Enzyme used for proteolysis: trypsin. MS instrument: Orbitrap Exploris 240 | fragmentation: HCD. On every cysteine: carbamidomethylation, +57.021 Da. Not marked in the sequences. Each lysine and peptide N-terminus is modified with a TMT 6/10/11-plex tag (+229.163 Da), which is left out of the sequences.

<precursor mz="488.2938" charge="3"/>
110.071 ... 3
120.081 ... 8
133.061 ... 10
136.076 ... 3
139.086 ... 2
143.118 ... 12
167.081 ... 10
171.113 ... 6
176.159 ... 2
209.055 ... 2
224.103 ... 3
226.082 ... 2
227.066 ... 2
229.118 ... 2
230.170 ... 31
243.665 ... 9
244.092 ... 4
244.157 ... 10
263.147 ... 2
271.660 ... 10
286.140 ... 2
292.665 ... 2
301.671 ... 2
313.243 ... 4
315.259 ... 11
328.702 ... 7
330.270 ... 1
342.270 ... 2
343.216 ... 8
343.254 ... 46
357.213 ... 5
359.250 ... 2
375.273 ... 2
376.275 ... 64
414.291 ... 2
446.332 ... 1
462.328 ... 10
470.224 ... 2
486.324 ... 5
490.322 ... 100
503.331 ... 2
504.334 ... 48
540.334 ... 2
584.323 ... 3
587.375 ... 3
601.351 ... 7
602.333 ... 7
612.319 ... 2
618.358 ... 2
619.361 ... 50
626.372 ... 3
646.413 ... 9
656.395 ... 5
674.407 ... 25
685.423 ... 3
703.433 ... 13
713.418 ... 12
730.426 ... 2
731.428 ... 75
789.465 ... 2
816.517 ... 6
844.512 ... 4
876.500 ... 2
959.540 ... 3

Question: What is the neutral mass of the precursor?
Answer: The expression (m/z − 1.00728) × 3 evaluates to 1461.860 Da.

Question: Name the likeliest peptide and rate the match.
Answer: LFPSGLDQK
Probability correct: 0.99

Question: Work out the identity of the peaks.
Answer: {"120.081": "immonium F", "143.118": "int. GL-CO", "171.113": "int. GL", "229.118": "int. LD", "230.170": "cleaved tag", "244.092": "int. DQ", "244.157": "y2-NH3++", "286.140": "int. GLD", "301.671": "y3-NH3++", "315.259": "a1", "343.254": "b1", "359.250": "y1-NH3", "376.275": "y1", "462.328": "a2", "470.224": "int. PSGLD", "486.324": "y2-H2O", "490.322": "b2", "504.334": "y2", "587.375": "b3", "601.351": "y3-H2O", "602.333": "y3-NH3", "619.361": "y3", "646.413": "a4", "656.395": "b4-H2O", "674.407": "b4", "703.433": "a5", "713.418": "b5-H2O", "731.428": "b5", "789.465": "y5", "816.517": "a6", "844.512": "b6", "876.500": "y6", "959.540": "b7"}

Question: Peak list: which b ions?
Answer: b1, b2, b3, b4, b5, b6 and b7.

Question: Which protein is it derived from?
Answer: Calreticulin (Calr, P14211), residues 112 to 120.